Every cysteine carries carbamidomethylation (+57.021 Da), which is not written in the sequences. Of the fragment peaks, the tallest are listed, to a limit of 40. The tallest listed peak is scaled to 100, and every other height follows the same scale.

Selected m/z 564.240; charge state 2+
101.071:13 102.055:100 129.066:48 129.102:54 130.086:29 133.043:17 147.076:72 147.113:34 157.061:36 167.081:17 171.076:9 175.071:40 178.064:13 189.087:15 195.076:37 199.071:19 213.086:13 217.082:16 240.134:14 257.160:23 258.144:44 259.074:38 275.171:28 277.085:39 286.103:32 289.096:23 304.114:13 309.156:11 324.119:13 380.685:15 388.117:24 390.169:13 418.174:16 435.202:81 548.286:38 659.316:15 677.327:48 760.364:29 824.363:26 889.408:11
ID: SSEM[Oxidation]ELCQK, 0.99
Modified residues: oxidation on M4
Chemical formula: C43H74N12O19S2
Share of listed intensity explained: 82%
From protein: Phosphate-binding protein (Synpcc7942_2444, Q31KE5)
Protein's organism: Synechococcus elongatus
Precursor neutral mass: 1126.465 Da
Order taken from the database: none
Peak assignments: 147.113 y1, 275.171 y2, 435.202 y3, 548.286 y4, 677.327 y5, 824.363 y6, 175.071 b2, 304.114 b3, 129.102 y1-H2O, 130.086 y1-NH3, 257.160 y2-H2O, 258.144 y2-NH3, 418.174 y3-NH3, 659.316 y5-H2O, 760.364 y6-CH4SO, 889.408 y7-CH4SO, 157.061 b2-H2O, 286.103 b3-H2O, 147.076 a2, 189.087 internal SE-CO, 199.071 internal SE-H2O, 217.082 internal SE, 259.074 internal EM[Oxidation]-H2O, 277.085 internal EM[Oxidation], 289.096 internal CQ, 390.169 internal M[Oxidation]EL, 101.071 imm(Q), 102.055 imm(E), 133.043 imm(C(cam))

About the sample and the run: The sample was obtained from Synechococcus elongatus PCC 7942 = FACHB-805. Recorded for this sample: strain: PCC 7942; material: isolated thylakoid membranes; genotype: wild type; medium: BG11; treatment: growth light (40 µmol photons m-2 s-1); time: 14 days. The digestion used trypsin. The data come from Q Exactive.